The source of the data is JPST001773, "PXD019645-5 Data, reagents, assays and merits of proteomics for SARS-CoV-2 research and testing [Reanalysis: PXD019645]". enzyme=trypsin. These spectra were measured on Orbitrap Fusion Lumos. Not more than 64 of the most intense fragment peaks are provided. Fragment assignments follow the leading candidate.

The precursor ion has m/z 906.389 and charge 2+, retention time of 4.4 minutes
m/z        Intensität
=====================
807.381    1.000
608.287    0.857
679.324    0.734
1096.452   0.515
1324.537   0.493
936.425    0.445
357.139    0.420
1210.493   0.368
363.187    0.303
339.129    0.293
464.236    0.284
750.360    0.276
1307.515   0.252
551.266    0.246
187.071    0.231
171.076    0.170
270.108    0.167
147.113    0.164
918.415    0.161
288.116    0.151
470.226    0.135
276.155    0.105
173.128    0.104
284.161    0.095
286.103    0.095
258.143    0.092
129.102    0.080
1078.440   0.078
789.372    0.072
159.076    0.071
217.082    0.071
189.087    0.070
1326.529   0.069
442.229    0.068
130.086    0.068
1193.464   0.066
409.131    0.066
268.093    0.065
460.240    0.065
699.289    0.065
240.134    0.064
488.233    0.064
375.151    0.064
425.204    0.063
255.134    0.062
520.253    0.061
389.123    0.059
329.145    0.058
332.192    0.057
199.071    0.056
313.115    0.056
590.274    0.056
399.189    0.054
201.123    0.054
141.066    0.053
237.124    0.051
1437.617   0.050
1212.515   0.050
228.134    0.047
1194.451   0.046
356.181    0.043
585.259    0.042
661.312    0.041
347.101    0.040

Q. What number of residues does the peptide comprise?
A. Residues: 18.

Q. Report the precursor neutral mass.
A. Taking the proton mass 1.00728 off the m/z and then multiplying by 2 gives 1810.763 Da.

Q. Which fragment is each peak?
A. 129.10 (y1-H2O), 130.09 (y1-NH3), 147.11 (y1), 159.08 (a2), 171.08 (int. TS-H2O), 173.13 (int. SL-CO), 187.07 (b2), 189.09 (int. TS), 199.07 (int. DT-H2O), 201.12 (int. SL), 217.08 (int. DT), 228.13 (int. LN), 258.14 (y2-H2O), 270.11 (b3-H2O), 276.16 (y2), 288.12 (b3), 329.15 (int. EGAA), 347.10 (int. C[Carbamidomethyl]EG), 357.14 (b4-H2O), 363.19 (y3), 375.15 (b4), 389.12 (int. NNC[Carbamidomethyl]), 460.24 (a5), 464.24 (y4), 470.23 (b5-H2O), 488.23 (b5), 551.27 (y5), 590.27 (y6-H2O), 608.29 (y6), 661.31 (y7-H2O), 679.32 (y7), 699.29 (b7-NH3), 750.36 (y8), 789.37 (y9-H2O), 807.38 (y9), 918.42 (y10-H2O), 936.43 (y10), 1078.44 (y11-H2O), 1096.45 (y11), 1193.46 (y12-NH3), 1210.49 (y12), 1307.52 (y13-NH3), 1324.54 (y13), 1437.62 (y14)

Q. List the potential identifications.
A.
1. ADTSLNNC[Carbamidomethyl]EGAAGSTSEK - very high, 99%